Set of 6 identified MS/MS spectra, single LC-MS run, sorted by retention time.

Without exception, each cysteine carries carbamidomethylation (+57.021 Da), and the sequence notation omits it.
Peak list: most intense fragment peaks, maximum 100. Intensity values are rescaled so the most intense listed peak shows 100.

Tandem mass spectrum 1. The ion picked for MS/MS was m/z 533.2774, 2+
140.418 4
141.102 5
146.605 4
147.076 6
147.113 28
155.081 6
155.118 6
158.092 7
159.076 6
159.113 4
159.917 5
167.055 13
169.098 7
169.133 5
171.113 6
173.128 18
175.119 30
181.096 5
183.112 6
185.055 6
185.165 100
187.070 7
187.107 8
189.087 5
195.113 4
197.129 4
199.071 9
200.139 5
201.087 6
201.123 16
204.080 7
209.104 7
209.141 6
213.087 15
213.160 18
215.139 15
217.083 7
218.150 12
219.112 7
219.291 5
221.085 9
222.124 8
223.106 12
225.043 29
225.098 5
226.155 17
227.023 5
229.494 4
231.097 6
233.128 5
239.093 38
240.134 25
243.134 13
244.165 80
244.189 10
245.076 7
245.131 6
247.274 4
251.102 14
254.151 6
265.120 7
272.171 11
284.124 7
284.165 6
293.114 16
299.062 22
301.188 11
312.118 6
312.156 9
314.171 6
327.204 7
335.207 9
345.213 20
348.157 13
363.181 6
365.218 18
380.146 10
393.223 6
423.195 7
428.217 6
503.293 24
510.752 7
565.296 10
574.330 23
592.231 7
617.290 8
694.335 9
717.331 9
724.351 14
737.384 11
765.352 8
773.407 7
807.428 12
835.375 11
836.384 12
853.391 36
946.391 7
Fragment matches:
mz,ion
185.165,a(2)
244.165,y(2)
853.391,y(7)
147.113,y(1)
345.213,y(3)
213.160,b(2)
226.155,y(2)-18
724.351,y(6)
835.375,y(7)-18
380.146,int. ESY
327.204,y(3)-18
Sequence: VIESYETPK (0.99)

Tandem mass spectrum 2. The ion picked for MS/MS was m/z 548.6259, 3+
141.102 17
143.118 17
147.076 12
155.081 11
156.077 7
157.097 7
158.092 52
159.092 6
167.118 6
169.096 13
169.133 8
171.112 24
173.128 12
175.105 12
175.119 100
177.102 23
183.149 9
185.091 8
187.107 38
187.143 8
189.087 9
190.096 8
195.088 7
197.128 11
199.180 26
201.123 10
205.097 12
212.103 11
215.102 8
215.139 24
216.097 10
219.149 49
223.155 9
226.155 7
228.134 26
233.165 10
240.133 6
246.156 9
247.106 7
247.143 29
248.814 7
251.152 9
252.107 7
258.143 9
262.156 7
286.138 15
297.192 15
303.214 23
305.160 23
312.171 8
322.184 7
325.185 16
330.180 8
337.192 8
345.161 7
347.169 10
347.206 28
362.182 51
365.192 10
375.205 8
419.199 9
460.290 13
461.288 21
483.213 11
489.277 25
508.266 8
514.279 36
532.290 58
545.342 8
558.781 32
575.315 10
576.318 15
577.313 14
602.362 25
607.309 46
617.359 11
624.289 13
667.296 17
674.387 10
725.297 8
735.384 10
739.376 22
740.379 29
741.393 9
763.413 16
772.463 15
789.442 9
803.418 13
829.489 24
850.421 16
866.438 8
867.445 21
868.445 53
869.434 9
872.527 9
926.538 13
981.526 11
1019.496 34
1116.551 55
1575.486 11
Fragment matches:
mz,ion
175.119,y(1)
1116.551,y(9)
158.092,y(1)-17
219.149,a(2)
607.309,y(10)^2+
1019.496,y(8)
558.781,y(9)^2+
247.143,b(2)
303.214,y(2)
803.418,y(6)
735.384,b(13)^2+
674.387,y(5)
545.342,y(4)
Sequence: VFIAPPSEEELEKR (0.99)

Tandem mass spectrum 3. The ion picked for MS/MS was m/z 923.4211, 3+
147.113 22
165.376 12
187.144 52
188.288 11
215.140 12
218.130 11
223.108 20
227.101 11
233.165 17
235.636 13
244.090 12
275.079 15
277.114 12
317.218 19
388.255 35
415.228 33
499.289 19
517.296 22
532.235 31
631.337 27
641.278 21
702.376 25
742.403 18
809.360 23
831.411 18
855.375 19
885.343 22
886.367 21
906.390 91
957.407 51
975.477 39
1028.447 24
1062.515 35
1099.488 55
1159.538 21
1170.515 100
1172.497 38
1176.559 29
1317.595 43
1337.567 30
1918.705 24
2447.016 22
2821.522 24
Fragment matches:
mz,ion
1170.515,b(13)
1099.488,b(12)
187.144,a(2)
957.407,b(10)
1317.595,b(14)
975.477,y(10)
388.255,y(4)
1062.515,y(11)
1176.559,y(12)
631.337,y(6)
702.376,y(7)
1028.447,b(11)
147.113,y(1)
517.296,y(5)
886.367,b(9)
1159.538,y(12)-17
499.289,y(5)-18
317.218,y(3)
831.411,y(8)
275.079,int. CN
244.090,int. NE
215.140,b(2)
Sequence: TLSSGGMHDAAAAFICNSGSEANEAGIK as its M+2 isotope (0.98)

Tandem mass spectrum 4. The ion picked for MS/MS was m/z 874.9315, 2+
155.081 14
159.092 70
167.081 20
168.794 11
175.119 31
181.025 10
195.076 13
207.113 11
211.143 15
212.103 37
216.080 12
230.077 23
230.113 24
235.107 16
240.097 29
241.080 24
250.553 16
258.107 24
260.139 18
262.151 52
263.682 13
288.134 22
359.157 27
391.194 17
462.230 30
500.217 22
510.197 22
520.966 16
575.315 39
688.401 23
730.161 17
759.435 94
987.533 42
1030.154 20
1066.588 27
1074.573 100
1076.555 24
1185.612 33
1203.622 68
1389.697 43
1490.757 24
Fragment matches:
mz,ion
1074.573,y(10)
759.435,y(7)
159.092,imm. W
1203.622,y(11)
262.151,y(2)
1389.697,y(12)
987.533,y(9)
575.315,y(5)
1185.612,y(11)-18
175.119,y(1)
462.230,y(4)
240.097,b(2)-18
359.157,b(3)
1490.757,y(13)
241.080,b(2)-17
230.113,a(2)
258.107,b(2)
688.401,y(6)
288.134,int. TW
260.139,int. TW-28
391.194,y(3)
Sequence: QETWESLDALLAESR as its M+1 isotope (0.99)

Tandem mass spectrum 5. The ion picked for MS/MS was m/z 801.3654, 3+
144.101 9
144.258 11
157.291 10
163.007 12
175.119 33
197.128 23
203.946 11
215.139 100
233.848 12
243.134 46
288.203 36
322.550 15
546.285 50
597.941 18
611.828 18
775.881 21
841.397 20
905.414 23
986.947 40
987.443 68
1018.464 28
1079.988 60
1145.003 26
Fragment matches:
mz,ion
215.139,a(2)
987.443,y(15)^2+ isotope
1079.988,y(17)^2+
546.285,y(4)
243.134,b(2)
986.947,y(15)^2+
288.203,y(2)
175.119,y(1)
1018.464,y(8)
905.414,y(14)^2+
Sequence: LEADYEMFLRDVEEDEELR as its M+1 isotope (0.90)

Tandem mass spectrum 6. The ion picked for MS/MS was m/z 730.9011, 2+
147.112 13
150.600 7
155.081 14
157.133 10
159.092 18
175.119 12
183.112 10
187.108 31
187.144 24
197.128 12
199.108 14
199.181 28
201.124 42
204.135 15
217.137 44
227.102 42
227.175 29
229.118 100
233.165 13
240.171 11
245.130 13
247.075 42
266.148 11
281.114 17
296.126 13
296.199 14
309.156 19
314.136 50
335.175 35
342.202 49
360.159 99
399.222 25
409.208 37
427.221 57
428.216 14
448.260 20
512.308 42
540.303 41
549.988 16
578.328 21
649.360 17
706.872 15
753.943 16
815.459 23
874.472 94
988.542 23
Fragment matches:
mz,ion
229.118,b(2)
360.159,b(3)
874.472,y(8)
427.221,int. LPES
314.136,int. PES
201.124,a(2)
540.303,int. PESLI
335.175,y(3)
187.108,y(2)-17
448.260,y(4)
204.135,y(2)
147.112,y(1)
296.126,int. PES-18
Sequence: IDMILPESLIMGK as its M+1 isotope (0.99)

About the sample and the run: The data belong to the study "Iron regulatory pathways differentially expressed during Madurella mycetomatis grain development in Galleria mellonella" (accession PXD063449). The sample under study is from Madurella mycetomatis. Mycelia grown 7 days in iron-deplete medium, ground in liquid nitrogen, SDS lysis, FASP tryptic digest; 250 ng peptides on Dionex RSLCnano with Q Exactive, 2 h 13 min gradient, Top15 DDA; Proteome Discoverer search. Conditions of this sample: strain: MM55; material: mycelia; treatment: iron limitation; time: 7 days; medium: iron-deplete yeast nitrogen base with glucose and glutamine, pH 6.5; extract: SDS lysate, FASP tryptic digest. Enzymatic digestion was performed using trypsin. For these measurements the instrument was Q Exactive and fragmentation was done by HCD.